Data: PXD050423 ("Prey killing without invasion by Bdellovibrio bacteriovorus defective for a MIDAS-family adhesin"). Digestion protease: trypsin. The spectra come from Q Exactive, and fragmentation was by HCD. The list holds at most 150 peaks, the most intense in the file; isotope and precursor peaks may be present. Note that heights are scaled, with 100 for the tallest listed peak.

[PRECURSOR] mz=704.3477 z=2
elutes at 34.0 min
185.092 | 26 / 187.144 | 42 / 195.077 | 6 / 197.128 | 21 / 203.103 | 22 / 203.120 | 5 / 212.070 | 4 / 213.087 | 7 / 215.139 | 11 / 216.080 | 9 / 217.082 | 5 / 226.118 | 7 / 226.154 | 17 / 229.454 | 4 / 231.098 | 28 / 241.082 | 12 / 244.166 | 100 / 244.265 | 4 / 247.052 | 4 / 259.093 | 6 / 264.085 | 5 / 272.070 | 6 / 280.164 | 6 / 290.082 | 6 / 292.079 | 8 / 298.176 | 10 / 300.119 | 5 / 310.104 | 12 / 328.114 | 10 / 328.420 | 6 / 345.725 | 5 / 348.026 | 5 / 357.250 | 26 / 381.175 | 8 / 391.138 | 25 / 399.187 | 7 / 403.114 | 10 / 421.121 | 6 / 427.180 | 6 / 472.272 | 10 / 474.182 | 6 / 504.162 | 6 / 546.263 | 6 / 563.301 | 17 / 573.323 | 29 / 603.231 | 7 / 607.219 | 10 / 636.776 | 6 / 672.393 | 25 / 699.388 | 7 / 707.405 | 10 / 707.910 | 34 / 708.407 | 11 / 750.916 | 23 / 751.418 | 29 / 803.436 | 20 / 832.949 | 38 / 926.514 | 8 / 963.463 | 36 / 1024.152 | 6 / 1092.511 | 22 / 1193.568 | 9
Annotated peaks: 244.166 (y2 +PK), 357.250 (y3 +L), 472.272 (y4 +D), 573.323 (y5 +T), 672.393 (y6 +V), 803.436 (y7 +M), 963.463 (y8 +C[+57.0215]), 1092.511 (y9 +E), 1193.568 (y10 +T), 215.139 (b2 +IT), 226.154 (y2-18), 197.128 (b2-18), 298.176 (b3-18), 187.144 (a2), 185.092 (internal TT-18), 203.103 (internal TT), 213.087 (internal TE-18), 217.082 (internal TD), 231.098 (internal TE), 264.085 (internal C[+57.0215]M-28), 272.070 (internal EC[+57.0215]-18), 290.082 (internal EC[+57.0215]), 292.079 (internal C[+57.0215]M), 421.121 (internal EC[+57.0215]M)
Call: ITTEC[+57.0215]MVTDLPK
Certainty: firm
Formula: C59H102N14O21S2; Calculated mass: 1406.6785 Da; Mass error: +1.6 ppm; Share of listed intensity explained: 56%; Bond coverage: 9 of 11; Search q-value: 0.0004; Specificity: one end was not made by the enzyme; Order taken from the database: I1-T2, P11-K12